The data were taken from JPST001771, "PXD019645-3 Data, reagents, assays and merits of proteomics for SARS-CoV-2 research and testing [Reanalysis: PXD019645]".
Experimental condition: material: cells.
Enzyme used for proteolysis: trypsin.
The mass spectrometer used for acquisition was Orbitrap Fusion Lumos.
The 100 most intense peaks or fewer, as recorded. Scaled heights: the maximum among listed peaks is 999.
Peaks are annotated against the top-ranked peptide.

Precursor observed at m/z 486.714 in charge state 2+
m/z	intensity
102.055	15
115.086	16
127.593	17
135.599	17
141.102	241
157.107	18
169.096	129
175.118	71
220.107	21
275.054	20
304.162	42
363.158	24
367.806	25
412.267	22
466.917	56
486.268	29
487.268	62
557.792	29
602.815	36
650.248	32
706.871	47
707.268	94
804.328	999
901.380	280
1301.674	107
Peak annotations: y1 +R 175.118 | y2 +E 304.162 | y5 +GC[Carbamidomethyl]E 650.248 | y6 +G 707.268 | y7 +P 804.328 | y8 +P 901.380 | b2 +AP 169.096 | y1-H2O 157.107 | a2 141.102 | imm. E 102.055
Interpretation: APPGGC[Carbamidomethyl]EER [0.99]
Modified residues: carbamidomethylation on C6
Elemental formula: C38H61N13O15S
Calculated mass: 971.4131 Da
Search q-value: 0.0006
Observed mass: 971.413 Da
Residues whose order the peaks leave open: G5-E7